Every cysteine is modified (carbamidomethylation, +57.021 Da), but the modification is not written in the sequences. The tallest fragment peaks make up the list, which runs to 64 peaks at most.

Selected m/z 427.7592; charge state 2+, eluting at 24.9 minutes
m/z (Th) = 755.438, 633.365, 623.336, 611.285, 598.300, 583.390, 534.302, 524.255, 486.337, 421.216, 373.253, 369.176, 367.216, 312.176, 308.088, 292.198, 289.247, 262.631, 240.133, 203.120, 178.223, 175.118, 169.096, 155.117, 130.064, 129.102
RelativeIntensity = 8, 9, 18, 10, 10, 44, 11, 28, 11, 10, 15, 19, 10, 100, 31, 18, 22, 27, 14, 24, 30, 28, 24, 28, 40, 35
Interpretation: VGDPIVVR
Reliability: very high, 99%
Alternatives: none
PTMs: none
Formula: C38H67N11O11
Calculated mass: 853.5022 Da
Cleavages seen: 5 of 7
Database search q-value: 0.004
Order not shown by the fragments: G2-D3
Peak identities: 583.390 = y5 | 129.102 = a2 | 175.118 = y1 | 369.176 = b4 | 292.198 = y5++ | 373.253 = y3 | 486.337 = y4 | 755.438 = y7

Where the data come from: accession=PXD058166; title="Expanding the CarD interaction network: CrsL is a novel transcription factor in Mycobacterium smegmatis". This sample is of Mycolicibacterium smegmatis origin. Recorded for this sample: material: cells; genotype: CarD-FLAG; treatment: anhydrotetracycline induction; dose: 1 ng/mL anhydrotetracycline; time: stationary phase (24 h); medium: Middlebrook 7H9 with 0.2% glycerol and 0.05% Tween 80; extract: anti-FLAG immunoprecipitation eluate. Protease used: trypsin. The fragmentation method was HCD, and the measurements were made on Orbitrap Fusion Lumos.